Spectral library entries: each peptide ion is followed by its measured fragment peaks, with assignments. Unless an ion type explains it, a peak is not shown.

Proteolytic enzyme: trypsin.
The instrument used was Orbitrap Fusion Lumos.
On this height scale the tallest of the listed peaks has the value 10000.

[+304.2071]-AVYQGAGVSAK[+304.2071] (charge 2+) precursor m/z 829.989
376.252/10000 (b1)
475.320/9104 (b2)
609.389/8966 (y3)
893.537/7507 (y7)
638.383/6454 (b3)
766.440/5810 (b4)
451.320/5786 (y1)
765.479/5214 (y5)
1184.659/4795 (y9)
1050.589/4588 (b8)
951.521/4216 (b7)
522.357/3739 (y2)
894.498/3553 (b6)
823.463/3000 (b5)
1021.595/2900 (y8)
1283.729/2498 (y10)
1137.621/2169 (b9)
305.214/2151 (tag ion)
447.325/2009 (a2)
836.516/2009 (y6)
348.256/1826 (a1)
1004.568/1694 (y8-NH3)
708.457/1460 (y4)
1208.661/1449 (b10)
821.479/1398 (parent-NH3^2)
738.448/1318 (a4)
820.984/1190 (parent-H2O^2)
1190.653/1028 (b10-H2O)
866.506/963 (a6)
1003.586/535 (y8-H2O)
1119.605/458 (b9-H2O)
1166.646/339 (y9-H2O)
Assignment confidence: firm, 99%